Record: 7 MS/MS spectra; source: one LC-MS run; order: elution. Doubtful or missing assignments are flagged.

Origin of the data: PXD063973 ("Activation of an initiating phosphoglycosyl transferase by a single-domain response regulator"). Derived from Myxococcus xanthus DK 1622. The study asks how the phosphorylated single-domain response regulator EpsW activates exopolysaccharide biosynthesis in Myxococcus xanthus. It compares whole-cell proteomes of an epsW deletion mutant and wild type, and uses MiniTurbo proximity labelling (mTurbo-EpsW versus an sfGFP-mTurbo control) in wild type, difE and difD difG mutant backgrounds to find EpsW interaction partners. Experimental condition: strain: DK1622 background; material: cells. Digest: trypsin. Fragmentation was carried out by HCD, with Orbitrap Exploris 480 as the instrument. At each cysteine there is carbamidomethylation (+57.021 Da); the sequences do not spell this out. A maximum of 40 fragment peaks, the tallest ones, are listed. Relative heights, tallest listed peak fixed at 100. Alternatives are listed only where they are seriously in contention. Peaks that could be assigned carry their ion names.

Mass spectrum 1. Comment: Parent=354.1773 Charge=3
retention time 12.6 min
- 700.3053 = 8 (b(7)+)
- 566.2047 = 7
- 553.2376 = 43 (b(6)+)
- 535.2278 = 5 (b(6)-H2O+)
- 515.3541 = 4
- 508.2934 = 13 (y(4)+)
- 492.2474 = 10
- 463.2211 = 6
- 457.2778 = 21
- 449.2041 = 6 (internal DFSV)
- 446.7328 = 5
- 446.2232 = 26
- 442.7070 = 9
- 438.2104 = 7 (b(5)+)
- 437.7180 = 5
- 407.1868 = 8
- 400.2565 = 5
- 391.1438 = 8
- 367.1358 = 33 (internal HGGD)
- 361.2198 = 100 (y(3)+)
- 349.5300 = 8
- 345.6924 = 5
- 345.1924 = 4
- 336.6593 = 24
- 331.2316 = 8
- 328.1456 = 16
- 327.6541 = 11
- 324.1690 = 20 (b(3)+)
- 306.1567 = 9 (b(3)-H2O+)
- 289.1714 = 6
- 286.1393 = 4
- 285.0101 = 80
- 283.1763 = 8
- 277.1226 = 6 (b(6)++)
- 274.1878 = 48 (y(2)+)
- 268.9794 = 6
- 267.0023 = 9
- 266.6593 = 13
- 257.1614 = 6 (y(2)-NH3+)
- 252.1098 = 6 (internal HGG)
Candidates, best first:
#1 SVHGGDFSVR 0.99
Precursor error: +0.3 ppm | Bonds covered: 5 of 9

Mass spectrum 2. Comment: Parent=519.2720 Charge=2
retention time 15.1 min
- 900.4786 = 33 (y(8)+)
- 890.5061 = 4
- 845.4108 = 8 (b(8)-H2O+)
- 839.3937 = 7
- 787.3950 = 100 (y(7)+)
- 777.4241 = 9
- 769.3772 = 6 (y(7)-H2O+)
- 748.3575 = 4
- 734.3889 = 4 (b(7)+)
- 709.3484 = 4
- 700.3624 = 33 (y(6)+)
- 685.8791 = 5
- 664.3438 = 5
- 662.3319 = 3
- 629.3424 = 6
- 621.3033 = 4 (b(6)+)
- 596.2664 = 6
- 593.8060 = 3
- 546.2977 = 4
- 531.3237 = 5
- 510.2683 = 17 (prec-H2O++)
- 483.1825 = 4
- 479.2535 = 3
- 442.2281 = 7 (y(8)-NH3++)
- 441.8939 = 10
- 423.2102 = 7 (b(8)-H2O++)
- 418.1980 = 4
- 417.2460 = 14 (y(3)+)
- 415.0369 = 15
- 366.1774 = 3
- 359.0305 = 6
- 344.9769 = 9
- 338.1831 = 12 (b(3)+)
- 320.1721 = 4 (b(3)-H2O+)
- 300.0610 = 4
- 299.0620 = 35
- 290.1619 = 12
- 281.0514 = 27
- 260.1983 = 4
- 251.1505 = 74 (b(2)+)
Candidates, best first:
#1 HLSPADLER 0.99
Precursor error: -0.7 ppm | Bonds covered: 5 of 8

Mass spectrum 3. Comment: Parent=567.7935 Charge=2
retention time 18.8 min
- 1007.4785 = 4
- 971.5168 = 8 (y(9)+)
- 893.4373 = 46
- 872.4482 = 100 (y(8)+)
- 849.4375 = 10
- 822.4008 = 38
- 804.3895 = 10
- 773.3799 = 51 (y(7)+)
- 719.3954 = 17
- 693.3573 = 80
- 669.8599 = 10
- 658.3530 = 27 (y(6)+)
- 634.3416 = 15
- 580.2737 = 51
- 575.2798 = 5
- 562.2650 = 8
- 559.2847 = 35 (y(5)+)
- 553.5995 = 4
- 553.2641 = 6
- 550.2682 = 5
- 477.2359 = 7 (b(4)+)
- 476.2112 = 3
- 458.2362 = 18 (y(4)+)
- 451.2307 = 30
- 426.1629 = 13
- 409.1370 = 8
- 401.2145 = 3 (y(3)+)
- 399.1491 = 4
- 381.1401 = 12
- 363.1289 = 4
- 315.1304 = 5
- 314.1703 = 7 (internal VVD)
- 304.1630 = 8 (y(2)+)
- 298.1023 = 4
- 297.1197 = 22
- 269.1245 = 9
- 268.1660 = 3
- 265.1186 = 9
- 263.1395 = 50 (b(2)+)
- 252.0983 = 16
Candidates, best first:
#1 YVVDVTGPER 0.99
Precursor error: +0.7 ppm | Bonds covered: 8 of 9
Probable second peptide in the scan: ENAELEFER (2+), giving 315.1304 (b(3)+), 451.2307 (y(3)+), 580.2737 (y(4)+), 693.3573 (y(5)+), 822.4008 (y(6)+), 893.4373 (y(7)+), 1007.4785 (y(8)+)

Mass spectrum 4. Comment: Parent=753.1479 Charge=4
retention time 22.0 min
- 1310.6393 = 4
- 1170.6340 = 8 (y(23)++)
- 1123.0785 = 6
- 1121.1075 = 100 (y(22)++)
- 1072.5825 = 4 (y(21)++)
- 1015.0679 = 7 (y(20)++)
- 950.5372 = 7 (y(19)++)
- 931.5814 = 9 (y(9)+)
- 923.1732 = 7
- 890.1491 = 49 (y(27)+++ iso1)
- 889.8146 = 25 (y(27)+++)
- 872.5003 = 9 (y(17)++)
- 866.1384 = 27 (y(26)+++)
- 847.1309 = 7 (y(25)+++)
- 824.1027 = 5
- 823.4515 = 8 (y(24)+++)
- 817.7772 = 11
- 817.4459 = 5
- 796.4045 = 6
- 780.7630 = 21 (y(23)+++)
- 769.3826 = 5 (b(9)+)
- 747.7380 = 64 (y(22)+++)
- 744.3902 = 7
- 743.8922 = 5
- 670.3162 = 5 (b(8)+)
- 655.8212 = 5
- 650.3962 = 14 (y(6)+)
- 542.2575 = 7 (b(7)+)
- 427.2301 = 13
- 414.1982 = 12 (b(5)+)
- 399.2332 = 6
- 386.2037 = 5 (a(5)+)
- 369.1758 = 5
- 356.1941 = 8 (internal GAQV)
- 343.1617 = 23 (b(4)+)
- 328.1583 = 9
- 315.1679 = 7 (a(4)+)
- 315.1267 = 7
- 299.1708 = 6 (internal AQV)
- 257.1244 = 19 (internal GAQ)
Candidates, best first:
#1 DGAVAGAQVPDEGVSASRGPEKPLAPAPLPR 0.90
Precursor error: -1.8 ppm | Bonds covered: 12 of 30

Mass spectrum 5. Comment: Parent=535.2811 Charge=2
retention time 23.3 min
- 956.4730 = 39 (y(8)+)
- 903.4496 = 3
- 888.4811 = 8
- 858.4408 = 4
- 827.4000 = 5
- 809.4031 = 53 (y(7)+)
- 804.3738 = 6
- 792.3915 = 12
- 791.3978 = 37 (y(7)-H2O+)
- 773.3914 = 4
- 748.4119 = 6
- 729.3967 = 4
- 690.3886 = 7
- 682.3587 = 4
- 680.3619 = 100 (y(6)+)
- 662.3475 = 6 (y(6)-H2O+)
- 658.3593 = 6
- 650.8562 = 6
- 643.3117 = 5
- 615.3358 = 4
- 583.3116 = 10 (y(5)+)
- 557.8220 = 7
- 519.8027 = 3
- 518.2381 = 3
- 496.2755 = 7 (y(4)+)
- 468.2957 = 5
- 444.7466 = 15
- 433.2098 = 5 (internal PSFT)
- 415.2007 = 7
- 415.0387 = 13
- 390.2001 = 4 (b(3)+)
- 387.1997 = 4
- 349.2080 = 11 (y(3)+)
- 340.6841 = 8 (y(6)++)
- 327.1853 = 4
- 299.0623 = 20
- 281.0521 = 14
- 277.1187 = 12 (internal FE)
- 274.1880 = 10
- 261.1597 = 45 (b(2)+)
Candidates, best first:
#1 IFEPSFTTK 0.99
Precursor error: -1.4 ppm | Bonds covered: 6 of 8

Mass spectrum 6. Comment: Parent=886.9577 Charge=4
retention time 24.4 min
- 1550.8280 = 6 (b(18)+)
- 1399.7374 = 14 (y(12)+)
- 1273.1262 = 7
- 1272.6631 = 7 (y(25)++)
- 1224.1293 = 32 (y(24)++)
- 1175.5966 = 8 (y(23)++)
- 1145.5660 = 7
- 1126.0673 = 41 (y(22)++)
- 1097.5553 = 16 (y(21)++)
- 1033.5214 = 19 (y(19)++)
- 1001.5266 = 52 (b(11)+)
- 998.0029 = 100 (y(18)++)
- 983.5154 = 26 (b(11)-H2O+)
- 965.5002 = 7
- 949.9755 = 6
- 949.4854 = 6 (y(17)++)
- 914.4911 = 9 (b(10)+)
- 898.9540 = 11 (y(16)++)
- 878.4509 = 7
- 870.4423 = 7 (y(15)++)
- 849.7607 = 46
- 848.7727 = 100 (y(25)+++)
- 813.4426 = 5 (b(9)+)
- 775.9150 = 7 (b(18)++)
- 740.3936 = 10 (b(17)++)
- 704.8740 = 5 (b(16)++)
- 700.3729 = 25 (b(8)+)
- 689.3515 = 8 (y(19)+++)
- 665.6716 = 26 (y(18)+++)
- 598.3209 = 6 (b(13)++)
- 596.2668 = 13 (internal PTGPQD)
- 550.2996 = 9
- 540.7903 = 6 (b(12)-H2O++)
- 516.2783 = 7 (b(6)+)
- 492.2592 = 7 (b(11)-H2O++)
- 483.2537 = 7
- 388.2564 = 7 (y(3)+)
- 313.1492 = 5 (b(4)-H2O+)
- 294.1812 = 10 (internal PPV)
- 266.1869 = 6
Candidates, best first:
#1 ASTAGKPSLTSPPVGGAAPTGPQDPAARQELMDQLK 0.90
Precursor error: +0.7 ppm | Bonds covered: 17 of 35

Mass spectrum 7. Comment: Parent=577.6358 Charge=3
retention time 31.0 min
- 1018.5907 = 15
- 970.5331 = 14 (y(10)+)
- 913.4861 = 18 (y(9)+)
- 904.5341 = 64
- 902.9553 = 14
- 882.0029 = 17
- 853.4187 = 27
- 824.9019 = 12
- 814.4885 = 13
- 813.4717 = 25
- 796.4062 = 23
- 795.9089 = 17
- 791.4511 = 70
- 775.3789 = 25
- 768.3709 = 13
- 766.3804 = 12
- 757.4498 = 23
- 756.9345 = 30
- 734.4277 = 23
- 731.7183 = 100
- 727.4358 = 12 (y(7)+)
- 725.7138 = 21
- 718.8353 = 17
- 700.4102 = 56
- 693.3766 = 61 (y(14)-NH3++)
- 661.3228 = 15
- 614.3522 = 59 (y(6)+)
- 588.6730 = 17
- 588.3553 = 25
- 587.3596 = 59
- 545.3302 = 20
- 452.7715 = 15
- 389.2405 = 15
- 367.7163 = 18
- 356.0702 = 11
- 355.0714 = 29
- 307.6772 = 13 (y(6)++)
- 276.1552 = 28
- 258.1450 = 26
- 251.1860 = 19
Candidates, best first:
#1 AAADALFTGGELPEGLAK 0.60